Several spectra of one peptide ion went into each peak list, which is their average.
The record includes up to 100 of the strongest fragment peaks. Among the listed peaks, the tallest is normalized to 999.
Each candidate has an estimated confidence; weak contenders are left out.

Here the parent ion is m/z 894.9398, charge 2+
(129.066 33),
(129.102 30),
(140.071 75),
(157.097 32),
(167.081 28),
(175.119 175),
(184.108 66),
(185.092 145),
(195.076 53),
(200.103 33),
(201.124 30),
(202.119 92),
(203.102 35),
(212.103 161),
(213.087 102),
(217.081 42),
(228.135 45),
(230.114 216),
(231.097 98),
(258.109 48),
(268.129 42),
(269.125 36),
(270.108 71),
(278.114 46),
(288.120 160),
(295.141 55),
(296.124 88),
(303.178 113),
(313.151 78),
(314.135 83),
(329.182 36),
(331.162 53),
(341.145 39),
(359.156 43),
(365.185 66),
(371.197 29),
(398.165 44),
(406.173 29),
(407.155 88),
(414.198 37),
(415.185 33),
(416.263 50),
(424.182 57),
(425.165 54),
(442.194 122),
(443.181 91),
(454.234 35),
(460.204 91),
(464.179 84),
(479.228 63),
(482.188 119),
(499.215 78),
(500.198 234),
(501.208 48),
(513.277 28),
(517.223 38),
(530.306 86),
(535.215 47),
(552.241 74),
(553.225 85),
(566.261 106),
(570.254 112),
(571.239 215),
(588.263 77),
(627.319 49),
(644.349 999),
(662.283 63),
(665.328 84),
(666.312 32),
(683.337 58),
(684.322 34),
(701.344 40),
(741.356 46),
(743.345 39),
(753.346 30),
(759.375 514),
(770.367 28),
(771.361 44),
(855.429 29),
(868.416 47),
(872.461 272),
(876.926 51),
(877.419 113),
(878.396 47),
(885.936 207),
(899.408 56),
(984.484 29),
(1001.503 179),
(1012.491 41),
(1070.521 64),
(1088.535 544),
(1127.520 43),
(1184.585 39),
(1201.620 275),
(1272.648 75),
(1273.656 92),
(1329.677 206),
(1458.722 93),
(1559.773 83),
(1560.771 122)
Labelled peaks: y1 at 175.119; y2 at 303.178; y3 at 416.263; y4 at 530.306; y5 at 644.349; y6 at 759.375; y7 at 872.461; y8 at 1001.503; y9 at 1088.535; y10 at 1201.620; y11 at 1272.648; y12 at 1329.677; y13 at 1458.722; y14 at 1559.773; b2 at 230.114; b3 at 331.162; b4 at 460.204; b5 at 517.223; b6 at 588.263; b7 at 701.344; y4-NH3 at 513.277; y5-NH3 at 627.319; y7-NH3 at 855.429; y8-NH3 at 984.484; y9-H2O at 1070.521; y10-NH3 at 1184.585; b2-H2O at 212.103; b2-NH3 at 213.087; b3-H2O at 313.151; b3-NH3 at 314.135; b4-H2O at 442.194; b4-NH3 at 443.181; b5-H2O at 499.215; b5-NH3 at 500.198; b6-H2O at 570.254; b6-NH3 at 571.239; b7-H2O at 683.337; b7-NH3 at 684.322; b8-H2O at 770.367; b8-NH3 at 771.361; b9-H2O at 899.408; b10-H2O at 1012.491; b11-H2O at 1127.520; a2 at 202.119; p-H2O 2+ at 885.936; int GA at 129.066; int TT-H2O at 185.092; int LS at 201.124; int TT at 203.102; int SE at 217.081; int NL at 228.135; int TE at 231.097; int EGA at 258.109; int TEG-H2O at 270.108; int TEG at 288.120; int GALS at 329.182; int TEGA at 359.156; int EGAL at 371.197; b5-NH3 iso1 at 501.208; y11 iso1 at 1273.656; y14 iso1 at 1560.771
Candidate sequences:
#1 QTTEGALSEIN[+0.9840]NNLQR (confident)
Bond coverage: 14 of 15
Protein match: Flagellin (fliC, P04949)
Location: 76-91
Species: Escherichia coli

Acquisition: Source species: Escherichia coli. MS/MS fragmentation: HCD.